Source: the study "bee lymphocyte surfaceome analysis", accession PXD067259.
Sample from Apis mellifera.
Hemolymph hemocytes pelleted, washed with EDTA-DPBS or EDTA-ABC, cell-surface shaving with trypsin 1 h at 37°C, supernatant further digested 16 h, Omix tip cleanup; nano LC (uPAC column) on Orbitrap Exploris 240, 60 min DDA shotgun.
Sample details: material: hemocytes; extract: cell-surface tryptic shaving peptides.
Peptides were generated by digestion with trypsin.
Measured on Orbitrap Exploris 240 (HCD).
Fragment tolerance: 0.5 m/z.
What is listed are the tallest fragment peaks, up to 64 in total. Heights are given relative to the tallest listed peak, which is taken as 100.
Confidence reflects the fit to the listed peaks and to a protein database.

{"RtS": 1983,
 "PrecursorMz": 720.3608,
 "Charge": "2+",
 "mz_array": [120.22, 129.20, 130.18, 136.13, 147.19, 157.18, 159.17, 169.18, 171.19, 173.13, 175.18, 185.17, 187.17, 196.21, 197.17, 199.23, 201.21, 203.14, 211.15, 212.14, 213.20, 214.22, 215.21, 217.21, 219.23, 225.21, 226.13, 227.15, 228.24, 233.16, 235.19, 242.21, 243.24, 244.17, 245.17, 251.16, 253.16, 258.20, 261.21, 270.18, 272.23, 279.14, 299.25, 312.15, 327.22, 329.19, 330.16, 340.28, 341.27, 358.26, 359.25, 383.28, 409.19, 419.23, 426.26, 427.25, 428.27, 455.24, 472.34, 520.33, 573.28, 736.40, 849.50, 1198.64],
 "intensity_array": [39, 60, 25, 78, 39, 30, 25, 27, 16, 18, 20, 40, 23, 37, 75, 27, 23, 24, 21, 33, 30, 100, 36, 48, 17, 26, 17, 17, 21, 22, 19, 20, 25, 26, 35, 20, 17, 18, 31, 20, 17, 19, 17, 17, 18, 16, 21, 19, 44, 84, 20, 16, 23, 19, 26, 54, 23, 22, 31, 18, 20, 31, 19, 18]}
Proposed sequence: QISDFLTYNPNK
Chance of being right: 0.99
Modified residues: none
Elemental formula: C65H98N16O21
Calculated monoisotopic mass: 1438.7092 Da
Matched intensity: 47%
Protein: Glycosyltransferase 25 family member (LOC413713, A0A7M7LSN3)
Observed mass: 1438.707 Da
Residues whose order the peaks leave open: Q1-I2, D4-F5, T7-Y8
Ion assignments:
- 214.22: a2
- 358.26: y3
- 136.13: immonium Y
- 129.20: y1-18
- 427.25: b4-17
- 341.27: y3-17
- 147.19: y1
- 120.22: immonium F
- 261.21: y2
- 736.40: y6
- 472.34: y4
- 244.17: y2-17
- 225.21: b2-17
- 426.26: b4-18
- 243.24: y2-18
- 455.24: y4-17
- 573.28: b5-18
- 242.21: b2
- 359.25: y3 M+1
- 849.50: y7
- 340.28: y3-18
- 1198.64: y10
- 312.15: b3-17
- 329.19: b3